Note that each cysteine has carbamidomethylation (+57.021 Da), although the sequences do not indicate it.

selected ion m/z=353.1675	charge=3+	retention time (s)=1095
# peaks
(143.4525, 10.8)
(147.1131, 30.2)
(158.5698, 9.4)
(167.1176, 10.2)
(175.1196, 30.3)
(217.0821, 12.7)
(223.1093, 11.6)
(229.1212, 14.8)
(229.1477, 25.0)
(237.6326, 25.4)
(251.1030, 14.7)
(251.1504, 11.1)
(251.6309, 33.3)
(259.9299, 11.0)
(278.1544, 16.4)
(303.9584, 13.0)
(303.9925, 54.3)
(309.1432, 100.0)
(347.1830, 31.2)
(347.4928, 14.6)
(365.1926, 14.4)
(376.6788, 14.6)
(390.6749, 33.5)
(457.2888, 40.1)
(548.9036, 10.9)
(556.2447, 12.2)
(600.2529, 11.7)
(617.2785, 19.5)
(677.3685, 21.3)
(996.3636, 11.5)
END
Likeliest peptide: HLNHDYMK (almost certain)
Modified residues: none
Elemental formula: C46H68N14O13S
Calculated monoisotopic mass: 1056.4811 Da
Cleavages seen: 6 of 7
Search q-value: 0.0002
Order taken from the database: H1-L2
Identified fragments:
- 147.1131: y1+
- 251.1504: b2+
- 251.6309: b4++
- 278.1544: y2+
- 309.1432: b5++
- 347.1830: b3-H2O+
- 347.4928: prec-NH3+++
- 365.1926: b3+
- 390.6749: b6++
- 556.2447: y4+
- 600.2529: b5-NH3+
- 617.2785: b5+

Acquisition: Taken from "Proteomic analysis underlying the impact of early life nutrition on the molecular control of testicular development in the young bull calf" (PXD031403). The sample material stems from Bos taurus. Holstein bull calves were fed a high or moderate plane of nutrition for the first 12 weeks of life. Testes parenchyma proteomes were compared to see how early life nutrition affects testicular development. Sample conditions: material: testes parenchyma. Enzyme: trypsin. Measured on Q Exactive (HCD).